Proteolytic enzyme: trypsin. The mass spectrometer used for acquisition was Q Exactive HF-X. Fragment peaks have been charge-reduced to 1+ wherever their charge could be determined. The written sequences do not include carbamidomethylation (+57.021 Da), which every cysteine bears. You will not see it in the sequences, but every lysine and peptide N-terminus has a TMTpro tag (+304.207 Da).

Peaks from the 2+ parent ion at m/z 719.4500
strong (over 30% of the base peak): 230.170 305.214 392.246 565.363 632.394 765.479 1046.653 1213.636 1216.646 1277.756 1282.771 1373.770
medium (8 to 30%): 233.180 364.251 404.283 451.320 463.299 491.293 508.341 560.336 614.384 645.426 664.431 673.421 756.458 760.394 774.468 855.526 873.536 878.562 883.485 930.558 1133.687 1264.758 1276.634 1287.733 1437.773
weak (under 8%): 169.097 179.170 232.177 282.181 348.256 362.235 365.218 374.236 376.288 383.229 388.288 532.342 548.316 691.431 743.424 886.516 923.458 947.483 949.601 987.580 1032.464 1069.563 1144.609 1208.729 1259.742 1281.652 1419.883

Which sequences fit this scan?
SPALTVGGK
Confidence: 0.99

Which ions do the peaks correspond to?
169.097  internal-PA
282.181  internal-PAL
305.214  tag ion
364.251  a1
374.236  y5-H2O^2+
383.229  internal-PALT
392.246  b1
451.320  y1
508.341  y2
532.342  a3
560.336  b3
565.363  y3
645.426  a4
664.431  y4
673.421  b4
756.458  b5-H2O
765.479  y5
774.468  b5
855.526  b6-H2O
873.536  b6
878.562  y6
930.558  b7
949.601  y7
987.580  b8
1046.653  y8

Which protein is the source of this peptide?
Large ribosomal subunit protein uL3m (MRPL3, A0A9F2W9Q0), residues 148 to 156.

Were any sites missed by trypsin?
Zero.

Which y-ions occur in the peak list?
y1, y2, y3, y4, y5, y6, y7 and y8.